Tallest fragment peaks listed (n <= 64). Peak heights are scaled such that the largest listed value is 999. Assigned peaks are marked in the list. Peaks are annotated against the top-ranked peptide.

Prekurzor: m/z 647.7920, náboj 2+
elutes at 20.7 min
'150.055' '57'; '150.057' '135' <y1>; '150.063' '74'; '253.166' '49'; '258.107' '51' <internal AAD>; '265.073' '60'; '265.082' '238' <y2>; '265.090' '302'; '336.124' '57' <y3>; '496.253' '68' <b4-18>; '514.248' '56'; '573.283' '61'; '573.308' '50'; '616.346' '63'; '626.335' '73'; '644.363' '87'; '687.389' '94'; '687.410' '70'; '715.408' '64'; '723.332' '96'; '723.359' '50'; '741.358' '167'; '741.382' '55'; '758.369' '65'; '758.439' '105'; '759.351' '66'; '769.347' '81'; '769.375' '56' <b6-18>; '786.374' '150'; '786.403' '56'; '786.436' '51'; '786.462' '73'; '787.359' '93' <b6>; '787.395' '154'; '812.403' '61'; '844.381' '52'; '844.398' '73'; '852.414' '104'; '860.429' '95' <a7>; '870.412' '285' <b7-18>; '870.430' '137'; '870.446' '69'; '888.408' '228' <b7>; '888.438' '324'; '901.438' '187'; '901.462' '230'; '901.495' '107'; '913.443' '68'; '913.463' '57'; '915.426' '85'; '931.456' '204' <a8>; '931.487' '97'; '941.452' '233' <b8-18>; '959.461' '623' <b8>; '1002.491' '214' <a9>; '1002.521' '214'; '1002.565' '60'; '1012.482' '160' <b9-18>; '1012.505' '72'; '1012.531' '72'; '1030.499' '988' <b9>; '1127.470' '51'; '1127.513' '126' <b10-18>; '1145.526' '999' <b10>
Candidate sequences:
1. EDLRSWTAADM: secure
Mods: none; Chemical formula: C54H83N15O20S; Monoisotopic mass: 1293.5660 Da; Explained intensity: 52%; Backbone bonds with an ion: 5 of 10; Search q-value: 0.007; Measured neutral mass: 1293.569 Da; Order not fixed by the main ion series: E1-W6

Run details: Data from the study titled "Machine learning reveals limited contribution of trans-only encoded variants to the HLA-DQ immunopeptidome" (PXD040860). Source organism: Homo sapiens. Digestion: none; peptides measured without protease treatment. Tandem mass spectra were obtained on TripleTOF 5600.